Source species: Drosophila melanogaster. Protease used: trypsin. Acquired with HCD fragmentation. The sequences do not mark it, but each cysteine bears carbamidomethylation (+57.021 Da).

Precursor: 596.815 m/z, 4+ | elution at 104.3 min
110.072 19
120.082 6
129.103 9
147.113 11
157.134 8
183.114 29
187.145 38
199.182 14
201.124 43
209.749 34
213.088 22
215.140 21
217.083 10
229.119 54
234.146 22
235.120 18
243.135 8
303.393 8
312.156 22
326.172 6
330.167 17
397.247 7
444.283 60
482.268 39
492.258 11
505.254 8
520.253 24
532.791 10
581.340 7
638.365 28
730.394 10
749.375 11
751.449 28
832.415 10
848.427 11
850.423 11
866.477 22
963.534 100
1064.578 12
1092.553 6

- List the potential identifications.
  LDTLEPHVNGPFTPDLGHPISK - 99%

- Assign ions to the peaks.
  963.534 (y9), 444.283 (y4), 229.119 (b2), 201.124 (a2), 482.268 (y9++), 187.145 (internal TL-CO), 638.365 (y6), 751.449 (y7), 520.253 (internal PDLGH), 213.088 (internal PD), 866.477 (y8), 234.146 (y2), 312.156 (b3-H2O), 215.140 (internal TL), 110.072 (imm H), 235.120 (internal PH), 330.167 (b3), 1064.578 (y10), 147.113 (y1), 217.083 (internal DT), 532.791 (y10++), 129.103 (y1-H2O), 243.135 (internal LE), 505.254 (internal PHVNG), 581.340 (y5), 120.082 (imm F), 326.172 (internal PDL)

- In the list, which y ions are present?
  y1, y2, y4, y5, y6, y7, y8, y9 and y10.